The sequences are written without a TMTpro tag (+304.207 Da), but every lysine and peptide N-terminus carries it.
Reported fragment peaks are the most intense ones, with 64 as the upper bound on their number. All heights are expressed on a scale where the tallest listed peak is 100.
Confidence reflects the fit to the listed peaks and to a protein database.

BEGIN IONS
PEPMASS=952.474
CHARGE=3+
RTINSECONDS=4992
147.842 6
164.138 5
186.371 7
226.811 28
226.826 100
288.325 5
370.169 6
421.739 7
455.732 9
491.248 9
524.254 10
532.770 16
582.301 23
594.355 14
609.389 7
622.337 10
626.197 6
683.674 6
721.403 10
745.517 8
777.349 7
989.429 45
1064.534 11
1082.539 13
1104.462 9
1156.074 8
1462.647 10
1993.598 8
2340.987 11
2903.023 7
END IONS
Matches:
- AFASDNATVVIGTSLDPDMNDELR | good, 90%
PTMs: only the fixed ones; Chemical formula: C115[13C]7H196N30[15N]2O44S; Calculated monoisotopic mass: 2854.3979 Da; Explained intensity: 26%; Bond coverage: 6 of 23; Order not fixed by the main ion series: A1-A3, S4-T8, V9-I11, G12-L15, P17-D18, M19-R24
Peak assignments:
m/z 594.355: b3
m/z 777.349: y6
m/z 989.429: y8
m/z 1064.534: b8-18
m/z 1082.539: b8
m/z 1104.462: y9
m/z 1462.647: y13

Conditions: Protease: trypsin. Acquisition instrument: Orbitrap Fusion Lumos.